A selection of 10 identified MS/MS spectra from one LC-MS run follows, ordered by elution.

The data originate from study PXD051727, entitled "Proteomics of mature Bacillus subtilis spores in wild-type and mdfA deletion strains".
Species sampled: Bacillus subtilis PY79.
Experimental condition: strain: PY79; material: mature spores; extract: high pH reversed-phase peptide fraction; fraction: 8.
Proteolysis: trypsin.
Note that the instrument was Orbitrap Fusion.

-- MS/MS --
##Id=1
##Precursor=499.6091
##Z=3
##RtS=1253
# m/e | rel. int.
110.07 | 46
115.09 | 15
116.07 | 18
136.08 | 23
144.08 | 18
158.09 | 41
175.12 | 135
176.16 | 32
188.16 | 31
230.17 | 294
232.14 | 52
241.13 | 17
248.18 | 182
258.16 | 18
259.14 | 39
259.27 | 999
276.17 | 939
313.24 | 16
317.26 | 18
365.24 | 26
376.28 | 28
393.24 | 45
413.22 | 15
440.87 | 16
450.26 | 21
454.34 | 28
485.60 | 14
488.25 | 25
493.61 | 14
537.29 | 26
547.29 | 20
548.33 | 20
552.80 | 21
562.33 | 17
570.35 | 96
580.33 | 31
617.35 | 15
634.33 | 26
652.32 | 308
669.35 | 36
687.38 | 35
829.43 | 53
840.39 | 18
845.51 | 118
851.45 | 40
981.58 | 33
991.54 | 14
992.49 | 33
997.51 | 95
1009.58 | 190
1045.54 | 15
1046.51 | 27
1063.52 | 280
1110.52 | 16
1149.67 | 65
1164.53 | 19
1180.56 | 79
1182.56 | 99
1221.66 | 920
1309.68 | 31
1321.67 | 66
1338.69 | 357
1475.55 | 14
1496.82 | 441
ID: [TMT6plex]-YGSDK[TMT6plex]PDTR [99%]
Precursor mass error: +1.2 ppm | Measured neutral mass: 1495.805 Da | Order taken from the database: P6-D7
Labelled peaks: 136.08: imm Y | 158.09: y1-17 | 175.12: y1 | 230.17: intact tag | 258.16: y2-18 | 259.14: y2-17 | 276.17: y2 | 365.24: a1 | 393.24: b1 | 450.26: b2 | 488.25: y4 | 493.61: p-18(3+) | 537.29: b3 | 552.80: y8(2+) | 570.35: internal DK[TMT6plex]P | 617.35: internal GSDK[TMT6plex] | 652.32: b4 | 845.51: y5 | 981.58: a5 | 1009.58: b5 | 1221.66: b7 | 1496.82: p

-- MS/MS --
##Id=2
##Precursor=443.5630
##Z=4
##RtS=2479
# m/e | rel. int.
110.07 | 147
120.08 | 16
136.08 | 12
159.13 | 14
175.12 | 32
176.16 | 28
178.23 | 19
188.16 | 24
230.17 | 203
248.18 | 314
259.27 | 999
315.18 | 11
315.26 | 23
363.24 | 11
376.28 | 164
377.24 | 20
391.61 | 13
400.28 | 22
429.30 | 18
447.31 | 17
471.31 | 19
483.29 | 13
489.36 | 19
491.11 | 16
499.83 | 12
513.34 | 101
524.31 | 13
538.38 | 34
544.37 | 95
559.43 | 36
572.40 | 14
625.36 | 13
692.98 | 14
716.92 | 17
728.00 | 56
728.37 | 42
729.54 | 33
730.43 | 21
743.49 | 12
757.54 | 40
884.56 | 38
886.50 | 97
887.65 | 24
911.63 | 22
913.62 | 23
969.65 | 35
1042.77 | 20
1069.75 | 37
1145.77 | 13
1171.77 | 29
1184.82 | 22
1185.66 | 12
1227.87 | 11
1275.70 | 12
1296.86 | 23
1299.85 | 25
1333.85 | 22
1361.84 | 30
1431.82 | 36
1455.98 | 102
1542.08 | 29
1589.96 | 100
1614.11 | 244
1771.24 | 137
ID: [TMT6plex]-K[TMT6plex]GLLK[TMT6plex]PAK[TMT6plex] [90%]
Precursor mass error: -2.1 ppm | Measured neutral mass: 1770.223 Da | Order taken from the database: G2-L3, L4-K5
Labelled peaks: 230.17: intact tag | 376.28: y1 | 429.30: y2-18 | 447.31: y2 | 544.37: y3 | 559.43: a1 | 729.54: a3 | 757.54: b3 | 1184.82: y7 | 1227.87: b5 | 1771.24: p

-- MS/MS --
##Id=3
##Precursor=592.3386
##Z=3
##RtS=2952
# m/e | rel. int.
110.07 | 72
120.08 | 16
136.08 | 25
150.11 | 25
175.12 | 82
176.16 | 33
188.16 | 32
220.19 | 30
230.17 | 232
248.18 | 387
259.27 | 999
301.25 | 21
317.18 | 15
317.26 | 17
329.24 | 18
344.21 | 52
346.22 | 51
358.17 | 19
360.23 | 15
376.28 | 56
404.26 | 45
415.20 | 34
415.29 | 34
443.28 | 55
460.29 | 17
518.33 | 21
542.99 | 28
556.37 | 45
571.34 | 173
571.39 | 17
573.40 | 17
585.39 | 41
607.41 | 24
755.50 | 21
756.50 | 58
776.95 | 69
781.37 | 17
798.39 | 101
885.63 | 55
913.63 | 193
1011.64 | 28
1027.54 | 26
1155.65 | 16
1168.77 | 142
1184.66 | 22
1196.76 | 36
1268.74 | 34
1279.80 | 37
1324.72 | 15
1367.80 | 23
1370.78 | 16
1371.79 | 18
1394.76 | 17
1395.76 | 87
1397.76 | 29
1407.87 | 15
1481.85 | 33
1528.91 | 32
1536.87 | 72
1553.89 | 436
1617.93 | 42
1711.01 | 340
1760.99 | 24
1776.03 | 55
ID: [TMT6plex]-NVLK[TMT6plex]PWM[Oxidation]QER [90%]
Precursor mass error: -1.5 ppm | Measured neutral mass: 1773.994 Da | Order taken from the database: P5-W6, M7-E9
Labelled peaks: 175.12: y1 | 230.17: intact tag | 344.21: b1 | 415.20: y3-17 | 415.29: a2 | 443.28: b2 | 556.37: b3 | 798.39: y6-64 | 885.63: a4 | 913.63: b4 | 1155.65: y7-64 | 1168.77: a6 | 1196.76: b6 | 1268.74: y8-64 | 1279.80: b7-64 | 1367.80: y9-64 | 1407.87: b8-64

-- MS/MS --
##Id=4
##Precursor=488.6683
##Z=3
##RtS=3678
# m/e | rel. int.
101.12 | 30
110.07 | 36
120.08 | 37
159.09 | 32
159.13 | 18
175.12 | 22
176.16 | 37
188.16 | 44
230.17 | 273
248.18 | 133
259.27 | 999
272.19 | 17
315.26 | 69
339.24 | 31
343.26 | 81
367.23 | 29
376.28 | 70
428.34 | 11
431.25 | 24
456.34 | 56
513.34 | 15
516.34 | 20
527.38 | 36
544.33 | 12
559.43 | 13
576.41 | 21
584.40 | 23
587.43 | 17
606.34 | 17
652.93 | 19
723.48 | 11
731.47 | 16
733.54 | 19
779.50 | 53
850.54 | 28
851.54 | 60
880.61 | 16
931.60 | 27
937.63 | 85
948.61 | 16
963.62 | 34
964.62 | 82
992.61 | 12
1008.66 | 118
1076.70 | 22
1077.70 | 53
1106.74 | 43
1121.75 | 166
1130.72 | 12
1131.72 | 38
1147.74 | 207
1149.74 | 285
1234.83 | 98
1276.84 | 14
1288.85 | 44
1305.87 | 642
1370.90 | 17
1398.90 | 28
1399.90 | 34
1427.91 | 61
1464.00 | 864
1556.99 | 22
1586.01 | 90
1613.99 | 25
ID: [TMT6plex]-LLAGFK[TMT6plex]K[TMT6plex] [90%]
Precursor mass error: -0.9 ppm | Measured neutral mass: 1462.983 Da | Order taken from the database: none
Labelled peaks: 120.08: imm F | 230.17: intact tag | 315.26: a1 | 343.26: b1 | 376.28: y1 | 428.34: a2 | 456.34: b2 | 527.38: b3 | 584.40: b4 | 731.47: b5 | 733.54: y2 | 880.61: y3 | 937.63: y4 | 1008.66: y5 | 1121.75: y6 | 1464.00: p

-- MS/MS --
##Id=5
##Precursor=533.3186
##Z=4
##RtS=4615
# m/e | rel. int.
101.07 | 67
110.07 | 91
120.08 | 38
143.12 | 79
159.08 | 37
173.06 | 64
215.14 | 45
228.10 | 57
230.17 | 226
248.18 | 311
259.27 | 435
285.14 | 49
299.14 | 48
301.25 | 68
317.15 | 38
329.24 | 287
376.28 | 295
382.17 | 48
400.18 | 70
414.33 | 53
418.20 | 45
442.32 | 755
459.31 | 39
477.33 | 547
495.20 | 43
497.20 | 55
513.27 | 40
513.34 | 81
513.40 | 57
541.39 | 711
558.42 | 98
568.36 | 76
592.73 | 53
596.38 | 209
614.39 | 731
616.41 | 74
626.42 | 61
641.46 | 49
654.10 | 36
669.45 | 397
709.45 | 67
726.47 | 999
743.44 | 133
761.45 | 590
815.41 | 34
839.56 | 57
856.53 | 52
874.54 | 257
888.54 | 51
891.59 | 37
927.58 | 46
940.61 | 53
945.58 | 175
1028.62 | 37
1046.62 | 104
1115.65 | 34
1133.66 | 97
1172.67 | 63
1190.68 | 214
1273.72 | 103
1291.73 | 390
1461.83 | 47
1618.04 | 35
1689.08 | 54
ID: [TMT6plex]-VIVQGITGSTALFHTK[TMT6plex] [90%]
Precursor mass error: -7.6 ppm | Measured neutral mass: 2129.245 Da | Order taken from the database: none
Labelled peaks: 101.07: imm Q | 110.07: imm H | 120.08: imm F | 159.08: internal TG | 215.14: internal IT | 230.17: intact tag | 285.14: internal FH | 301.25: a1 | 317.15: internal GSTA | 329.24: b1 | 376.28: y1 | 414.33: a2 | 442.32: b2 | 459.31: y2-18 | 477.33: y2 | 513.40: a3 | 541.39: b3 | 596.38: y3-18 | 614.39: y3 | 641.46: a4 | 669.45: b4 | 709.45: b5-17 | 726.47: b5 | 743.44: y4-18 | 761.45: y4 | 839.56: b6 | 856.53: y5-18 | 874.54: y5 | 940.61: b7 | 945.58: y6 | 1028.62: y7-18 | 1046.62: y7 | 1115.65: y8-18 | 1133.66: y8 | 1172.67: y9-18 | 1190.68: y9 | 1273.72: y10-18 | 1291.73: y10 | 1461.83: y12

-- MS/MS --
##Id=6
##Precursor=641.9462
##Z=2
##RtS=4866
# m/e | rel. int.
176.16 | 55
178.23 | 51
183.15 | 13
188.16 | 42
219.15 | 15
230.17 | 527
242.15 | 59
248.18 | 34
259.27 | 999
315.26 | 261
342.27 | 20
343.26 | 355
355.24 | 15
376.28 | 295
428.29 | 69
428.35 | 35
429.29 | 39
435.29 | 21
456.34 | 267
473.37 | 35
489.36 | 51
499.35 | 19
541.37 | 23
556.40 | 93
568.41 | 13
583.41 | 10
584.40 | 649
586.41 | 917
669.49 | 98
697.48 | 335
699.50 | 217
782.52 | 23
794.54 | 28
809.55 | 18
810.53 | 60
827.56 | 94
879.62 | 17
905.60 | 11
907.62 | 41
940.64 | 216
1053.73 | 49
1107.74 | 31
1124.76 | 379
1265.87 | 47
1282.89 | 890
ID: [TMT6plex]-ILQLPIK[TMT6plex] [99%]
Precursor mass error: -0.9 ppm | Measured neutral mass: 1281.878 Da | Order taken from the database: none
Labelled peaks: 230.17: intact tag | 242.15: internal LQ | 315.26: a1 | 343.26: b1 | 355.24: internal LQL | 376.28: y1 | 428.35: a2 | 456.34: b2 | 489.36: y2 | 556.40: a3 | 568.41: y3-18 | 584.40: b3 | 586.41: y3 | 669.49: a4 | 697.48: b4 | 699.50: y4 | 794.54: b5 | 810.53: y5-17 | 827.56: y5 | 879.62: a6 | 907.62: b6 | 940.64: y6 | 1282.89: p

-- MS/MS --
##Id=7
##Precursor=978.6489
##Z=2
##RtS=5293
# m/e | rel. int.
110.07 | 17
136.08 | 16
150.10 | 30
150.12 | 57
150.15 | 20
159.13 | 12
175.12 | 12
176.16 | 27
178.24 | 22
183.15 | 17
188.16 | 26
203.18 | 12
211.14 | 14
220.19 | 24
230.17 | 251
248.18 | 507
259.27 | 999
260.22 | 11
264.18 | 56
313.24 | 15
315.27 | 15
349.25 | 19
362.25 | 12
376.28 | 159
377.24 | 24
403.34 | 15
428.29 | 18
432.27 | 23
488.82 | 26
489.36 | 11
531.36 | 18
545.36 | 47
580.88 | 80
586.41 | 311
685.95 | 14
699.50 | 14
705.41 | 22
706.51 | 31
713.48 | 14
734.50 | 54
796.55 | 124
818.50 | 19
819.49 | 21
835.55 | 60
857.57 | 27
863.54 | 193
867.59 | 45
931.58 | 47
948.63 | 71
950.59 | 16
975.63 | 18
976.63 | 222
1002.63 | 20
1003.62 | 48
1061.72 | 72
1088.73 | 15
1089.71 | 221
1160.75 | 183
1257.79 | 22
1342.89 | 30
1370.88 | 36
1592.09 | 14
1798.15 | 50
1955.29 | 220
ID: [TMT6plex]-FK[TMT6plex]ELIAPLPLK[TMT6plex] [99%]
Precursor mass error: +2.1 ppm | Measured neutral mass: 1955.283 Da | Order taken from the database: none
Labelled peaks: 230.17: intact tag | 349.25: a1 | 376.28: y1 | 377.24: b1 | 489.36: y2 | 545.36: b5(2+) | 580.88: b6(2+) | 586.41: y3 | 685.95: b8(2+) | 699.50: y4 | 706.51: a2 | 713.48: internal K[TMT6plex]ELI | 734.50: b2 | 796.55: y5 | 835.55: a3 | 863.54: b3 | 867.59: y6 | 948.63: a4 | 976.63: b4 | 1061.72: a5 | 1089.71: b5 | 1160.75: b6 | 1257.79: b7 | 1342.89: a8 | 1370.88: b8

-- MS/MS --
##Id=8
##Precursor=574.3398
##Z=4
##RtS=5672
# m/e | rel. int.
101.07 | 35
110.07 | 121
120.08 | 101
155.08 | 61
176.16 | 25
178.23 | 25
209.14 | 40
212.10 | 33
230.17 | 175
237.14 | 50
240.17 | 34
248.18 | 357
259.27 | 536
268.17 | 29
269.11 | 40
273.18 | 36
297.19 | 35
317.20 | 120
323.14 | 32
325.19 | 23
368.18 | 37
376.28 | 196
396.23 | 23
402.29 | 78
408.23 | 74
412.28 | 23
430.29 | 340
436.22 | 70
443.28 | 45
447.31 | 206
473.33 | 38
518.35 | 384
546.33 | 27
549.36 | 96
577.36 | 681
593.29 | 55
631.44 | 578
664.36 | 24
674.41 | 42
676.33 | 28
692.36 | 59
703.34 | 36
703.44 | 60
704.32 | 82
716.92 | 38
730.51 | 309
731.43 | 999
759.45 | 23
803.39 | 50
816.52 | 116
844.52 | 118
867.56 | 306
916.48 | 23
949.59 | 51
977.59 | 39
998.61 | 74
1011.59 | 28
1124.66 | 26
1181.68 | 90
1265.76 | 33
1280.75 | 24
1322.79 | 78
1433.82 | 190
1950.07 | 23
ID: [TMT6plex]-SIFPGIQGGPLMHVIAAK[TMT6plex] [99%]
Precursor mass error: -3.7 ppm | Measured neutral mass: 2293.330 Da | Order taken from the database: G9-L11
Labelled peaks: 101.07: imm Q | 110.07: imm H | 120.08: imm F | 155.08: internal PG | 209.14: internal HV-28 | 212.10: internal GGP | 230.17: intact tag | 237.14: internal HV | 268.17: internal PGI | 269.11: internal MH | 317.20: b1 | 325.19: internal GGPL | 368.18: internal MHV | 376.28: y1 | 396.23: internal PGIQ | 402.29: a2 | 412.28: b2-18 | 430.29: b2 | 447.31: y2 | 518.35: y3 | 549.36: a3 | 577.36: b3 | 631.44: y4 | 674.41: b4 | 703.44: a5 | 730.51: y5 | 731.43: b5 | 816.52: a6 | 844.52: b6 | 867.56: y6 | 998.61: y7 | 1011.59: b8-18 | 1265.76: y10 | 1322.79: y11 | 1433.82: y12-17

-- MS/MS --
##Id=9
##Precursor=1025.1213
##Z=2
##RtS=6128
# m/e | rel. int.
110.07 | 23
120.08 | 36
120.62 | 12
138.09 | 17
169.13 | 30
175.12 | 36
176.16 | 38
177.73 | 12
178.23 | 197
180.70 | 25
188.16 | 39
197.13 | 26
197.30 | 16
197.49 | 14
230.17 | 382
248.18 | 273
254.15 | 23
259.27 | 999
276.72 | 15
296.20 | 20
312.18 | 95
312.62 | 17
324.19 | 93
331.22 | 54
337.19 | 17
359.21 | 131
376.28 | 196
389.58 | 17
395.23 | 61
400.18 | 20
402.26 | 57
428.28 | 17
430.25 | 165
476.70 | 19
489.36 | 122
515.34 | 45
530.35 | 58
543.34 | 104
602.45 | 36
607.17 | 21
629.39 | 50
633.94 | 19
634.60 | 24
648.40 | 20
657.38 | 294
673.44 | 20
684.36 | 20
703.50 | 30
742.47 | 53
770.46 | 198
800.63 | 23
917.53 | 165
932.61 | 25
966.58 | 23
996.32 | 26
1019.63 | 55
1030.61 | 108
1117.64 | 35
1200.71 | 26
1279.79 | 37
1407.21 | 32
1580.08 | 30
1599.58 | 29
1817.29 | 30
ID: [TMT6plex]-EALNLFLSTQTIIK[TMT6plex] [99%]
Precursor mass error: -0.3 ppm | Measured neutral mass: 2048.228 Da | Order taken from the database: T9-Q10
Labelled peaks: 120.08: imm F | 230.17: intact tag | 331.22: a1 | 359.21: b1 | 376.28: y1 | 402.26: a2 | 430.25: b2 | 489.36: y2 | 515.34: a3 | 543.34: b3 | 602.45: y3 | 629.39: a4 | 657.38: b4 | 703.50: y4 | 742.47: a5 | 770.46: b5 | 917.53: b6 | 932.61: y6 | 1019.63: y7 | 1030.61: b7 | 1117.64: b8 | 1279.79: y9

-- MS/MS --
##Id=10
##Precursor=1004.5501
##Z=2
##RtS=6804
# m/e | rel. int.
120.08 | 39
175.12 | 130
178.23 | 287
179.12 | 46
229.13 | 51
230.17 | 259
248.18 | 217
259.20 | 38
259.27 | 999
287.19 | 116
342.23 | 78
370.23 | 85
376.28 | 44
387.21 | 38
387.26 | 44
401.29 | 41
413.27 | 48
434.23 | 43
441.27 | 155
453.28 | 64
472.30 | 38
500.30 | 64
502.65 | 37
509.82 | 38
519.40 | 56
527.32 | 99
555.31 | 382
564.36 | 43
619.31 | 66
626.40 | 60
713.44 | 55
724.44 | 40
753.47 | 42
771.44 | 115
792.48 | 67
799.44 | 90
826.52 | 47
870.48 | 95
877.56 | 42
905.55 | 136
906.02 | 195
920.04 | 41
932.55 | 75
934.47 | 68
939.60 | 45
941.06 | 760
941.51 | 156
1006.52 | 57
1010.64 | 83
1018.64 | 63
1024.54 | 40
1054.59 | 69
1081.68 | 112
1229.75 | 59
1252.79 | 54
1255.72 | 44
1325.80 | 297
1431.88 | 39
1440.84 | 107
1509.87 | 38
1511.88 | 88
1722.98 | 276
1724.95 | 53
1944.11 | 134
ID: [TMT6plex]-GM[Oxidation]ANPFAAILSAAM[Oxidation]LLR [90%]
Precursor mass error: +0.4 ppm | Measured neutral mass: 2007.086 Da | Order taken from the database: A3-N4, P5-A7, A8-M14
Labelled peaks: 120.08: imm F | 175.12: y1 | 230.17: intact tag | 259.20: a1 | 287.19: b1 | 370.23: b2-64 | 401.29: y3 | 434.23: b2 | 441.27: b3-64 | 555.31: b4-64 | 619.31: b4 | 626.40: y6-64 | 799.44: b6-64 | 826.52: y8-64 | 870.48: b7-64 | 934.47: b7 | 939.60: y9-64 | 941.51: b8-64 | 1010.64: y10-64 | 1054.59: b9-64 | 1081.68: y11-64 | 1325.80: y13-64